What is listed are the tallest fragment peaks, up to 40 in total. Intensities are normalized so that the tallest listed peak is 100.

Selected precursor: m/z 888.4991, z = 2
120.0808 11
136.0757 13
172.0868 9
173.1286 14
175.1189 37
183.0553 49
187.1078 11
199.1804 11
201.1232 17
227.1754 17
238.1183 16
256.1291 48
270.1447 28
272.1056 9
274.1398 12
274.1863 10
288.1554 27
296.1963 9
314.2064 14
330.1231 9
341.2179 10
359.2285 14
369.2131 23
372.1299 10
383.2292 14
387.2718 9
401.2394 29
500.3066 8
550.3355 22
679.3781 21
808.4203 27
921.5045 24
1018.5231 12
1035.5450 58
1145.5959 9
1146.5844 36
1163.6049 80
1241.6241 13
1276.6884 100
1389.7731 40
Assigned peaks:
mz,ion
175.1189,y1 +R
274.1863,y2 +V
387.2718,y3 +L
550.3355,y4 +Y
679.3781,y5 +E
808.4203,y6 +E
921.5045,y7 +L
1035.5450,y8 +N
1163.6049,y9 +Q
1276.6884,y10 +L
1389.7731,y11 +L
187.1078,b2 +VS
274.1398,b3 +S
500.3066,b5 +LL
1018.5231,y8-NH3
1145.5959,y9-H2O
1146.5844,y9-NH3
256.1291,b3-H2O
369.2131,b4-H2O
173.1286,internal SL-CO
199.1804,internal LL-CO
201.1232,internal SL
227.1754,internal LL
270.1447,internal SSL-H2O
288.1554,internal SSL
296.1963,internal SLL-H2O
314.2064,internal SLL
401.2394,internal SSLL
136.0757,imm. Y
Candidate: VSSLLLQNLEEYLVR (0.99)
PTMs: none
Chemical formula: C80H134N20O25
Theoretical neutral mass: 1774.9829 Da
Precursor error: +0.4 ppm
Explained intensity: 82%
Bonds covered: 13 of 14
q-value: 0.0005
Residues the ladder does not order: V1-S2

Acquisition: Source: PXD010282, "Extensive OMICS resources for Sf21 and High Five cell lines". Organisms in this study: Spodoptera frugiperda and Trichoplusia ni. Conditions of this sample: strain: Sf21; material: cells; extract: tryptic peptides, high pH reversed-phase prefractionated; method: MaxQuant Andromeda peak list, HCD FTMS. Protease: trypsin. Charge deconvolution was applied to those fragments whose charge was readable.